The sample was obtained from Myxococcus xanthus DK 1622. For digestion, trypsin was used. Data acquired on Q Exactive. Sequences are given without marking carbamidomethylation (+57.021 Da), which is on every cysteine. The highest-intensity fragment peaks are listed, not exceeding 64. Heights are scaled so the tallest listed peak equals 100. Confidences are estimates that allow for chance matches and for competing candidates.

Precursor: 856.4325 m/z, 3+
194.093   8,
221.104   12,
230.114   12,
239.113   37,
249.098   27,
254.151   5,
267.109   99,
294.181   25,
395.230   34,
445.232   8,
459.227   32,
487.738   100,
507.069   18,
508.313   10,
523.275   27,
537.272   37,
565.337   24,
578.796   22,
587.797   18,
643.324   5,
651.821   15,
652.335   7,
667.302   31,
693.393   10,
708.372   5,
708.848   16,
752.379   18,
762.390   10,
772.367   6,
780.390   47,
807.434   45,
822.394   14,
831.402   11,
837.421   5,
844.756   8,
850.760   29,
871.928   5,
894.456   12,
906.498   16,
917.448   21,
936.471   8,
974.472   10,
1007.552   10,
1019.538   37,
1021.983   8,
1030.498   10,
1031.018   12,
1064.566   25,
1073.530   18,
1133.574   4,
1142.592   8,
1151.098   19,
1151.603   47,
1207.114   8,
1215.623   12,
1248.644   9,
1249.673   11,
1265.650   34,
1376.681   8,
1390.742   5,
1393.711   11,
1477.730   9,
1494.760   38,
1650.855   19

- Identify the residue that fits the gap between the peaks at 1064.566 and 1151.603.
  The gap equals 87.037 and corresponds to serine (S), which has a residue mass of 87.032.

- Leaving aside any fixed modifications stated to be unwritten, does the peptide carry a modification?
  Nope.

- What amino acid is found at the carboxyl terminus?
  Lysine [K].

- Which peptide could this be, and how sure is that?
  HEGTLELHGVTQNSGTVNQGLTFK (0.99)

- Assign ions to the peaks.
  int. TQ 230.114, a2 239.113, b2-H2O 249.098, b2 267.109, y2 294.181, y3 395.230, b8^2 459.227, b9^2 487.738, y4 508.313, b10^2 537.272, y5 565.337, b11-H2O^2 578.796, b11^2 587.797, b12^2 651.821, b6 667.302, y6 693.393, b13^2 708.848, b15-NH3^2 772.367, b7 780.390, y7 807.434, b16-H2O^2 822.394, b16^2 831.402, precursor-NH3^3 850.760, b17-H2O^2 871.928, y17^2 894.456, y8 906.498, b8 917.448, b9 974.472, y9 1007.552, b20-NH3^2 1021.983, b20^2 1030.498, y10 1064.566, b10 1073.530, y22-NH3^2 1142.592, y22^2 1151.098, y11 1151.603, y23-NH3^2 1207.114, y23^2 1215.623, y12 1265.650, y13-NH3 1376.681, y13 1393.711, y14-NH3 1477.730, y14 1494.760, y16 1650.855

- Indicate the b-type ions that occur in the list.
  b2, b6, b7, b8, b9, b10, b11, b12, b13, b16 and b20.

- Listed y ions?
  y2, y3, y4, y5, y6, y7, y8, y9, y10, y11, y12, y13, y14, y16, y17, y22 and y23.